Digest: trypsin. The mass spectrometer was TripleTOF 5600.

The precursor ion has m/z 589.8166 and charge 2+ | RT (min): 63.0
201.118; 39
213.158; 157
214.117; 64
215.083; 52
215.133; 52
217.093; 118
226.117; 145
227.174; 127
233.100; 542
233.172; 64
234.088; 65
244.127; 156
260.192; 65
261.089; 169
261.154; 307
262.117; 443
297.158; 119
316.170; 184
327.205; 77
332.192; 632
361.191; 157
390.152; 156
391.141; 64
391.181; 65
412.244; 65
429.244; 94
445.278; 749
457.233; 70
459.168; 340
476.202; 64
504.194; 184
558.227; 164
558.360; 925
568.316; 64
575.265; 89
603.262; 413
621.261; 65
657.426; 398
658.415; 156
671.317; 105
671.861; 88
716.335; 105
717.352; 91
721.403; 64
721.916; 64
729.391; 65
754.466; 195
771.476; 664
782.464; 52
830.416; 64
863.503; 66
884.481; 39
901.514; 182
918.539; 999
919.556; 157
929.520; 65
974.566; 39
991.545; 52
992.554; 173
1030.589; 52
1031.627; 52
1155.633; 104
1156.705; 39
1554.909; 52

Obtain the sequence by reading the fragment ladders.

The neutral mass of the precursor (m/z 589.8166, 2+) is 1177.619 Da.

y series (read from the C-terminus; start 19.018, water plus a proton):
y2 261.154: +242.136 = a gap consistent with E + L/I, or K + N
y3 332.192: +71.038 = A
y4 445.278: +113.086 = L/I
y5 558.360: +113.082 = L/I
y6 657.426: +99.066 = V
y7 771.476: +114.050 = N
y8 918.539: +147.063 = F
Delta (MH+ - last y): 260.09 = a gap consistent with E + M

Stepping through the b ions from the N-terminus, beginning from a proton (1.007):
b2 261.089: +260.082 = a gap consistent with E + M
b 621.261: +360.172 = a gap (residues unknown)

What the steps support is [260.082]FNVLLA[242.136]; they leave the rest open. Read L as L or I.

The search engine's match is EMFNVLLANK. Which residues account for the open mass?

EM accounts for the 260.082 gap (calc. 260.083).
NK accounts for the 242.136 gap (calc. 242.138).
The peptide's calculated mass is 1177.617 Da.

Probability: 99%
Fragment assignments: 261.154 = y(2) | 332.192 = y(3) | 445.278 = y(4) | 558.360 = y(5) | 657.426 = y(6) | 771.476 = y(7) | 918.539 = y(8) | 261.089 = b(2) | 621.261 = b(5) | 244.127 = y(2)-NH3 | 901.514 = y(8)-NH3 | 390.152 = b(3)-H2O | 504.194 = b(4)-H2O | 603.262 = b(5)-H2O | 716.335 = b(6)-H2O | 830.416 = b(7)-NH3 | 213.158 = internal VL | 214.117 = internal NV | 227.174 = internal LL | 262.117 = internal FN